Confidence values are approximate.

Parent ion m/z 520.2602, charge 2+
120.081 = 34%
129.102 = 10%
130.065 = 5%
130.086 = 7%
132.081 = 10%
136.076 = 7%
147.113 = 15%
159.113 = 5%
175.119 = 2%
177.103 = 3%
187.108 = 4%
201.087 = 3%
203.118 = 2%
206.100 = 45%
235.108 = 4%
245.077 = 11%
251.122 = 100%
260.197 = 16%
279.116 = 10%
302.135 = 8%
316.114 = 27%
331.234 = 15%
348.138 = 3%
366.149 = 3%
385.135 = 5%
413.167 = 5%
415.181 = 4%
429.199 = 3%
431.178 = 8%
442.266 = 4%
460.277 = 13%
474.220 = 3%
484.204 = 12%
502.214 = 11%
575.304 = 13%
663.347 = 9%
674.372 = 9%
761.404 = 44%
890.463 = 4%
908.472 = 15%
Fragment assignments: 147.113 [y1], 260.197 [y2], 331.234 [y3], 460.277 [y4], 575.304 [y5], 674.372 [y6], 761.404 [y7], 908.472 [y8], 279.116 [b2], 366.149 [b3], 129.102 [y1-H2O], 130.086 [y1-NH3], 442.266 [y4-H2O], 890.463 [y8-H2O], 348.138 [b3-H2O], 251.122 [a2], 159.113 [internal SV-CO], 187.108 [internal SV], 201.087 [internal EA], 235.108 [internal FS], 245.077 [internal DE], 302.135 [internal SVD], 316.114 [internal DEA], 415.181 [internal VDEA], 429.199 [internal DEAL], 431.178 [internal SVDE], 120.081 [imm. F]
Putative peptide: MFSVDEALK
Estimated confidence: very high
PTMs: none
Calculated mass: 1038.5056 Da
Explained intensity: 77%
Bonds covered: 8 of 8
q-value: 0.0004
Precursor neutral mass: 1038.506 Da

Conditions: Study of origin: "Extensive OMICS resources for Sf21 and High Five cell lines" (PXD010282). The study covers Spodoptera frugiperda and Trichoplusia ni. Recorded for this sample: strain: Sf21; material: cells; extract: tryptic peptides, high pH reversed-phase prefractionated; method: MaxQuant Andromeda peak list, HCD FTMS. Proteins were proteolysed with trypsin. Fragment m/z values are singly charged equivalents where a charge could be assigned, and as recorded otherwise.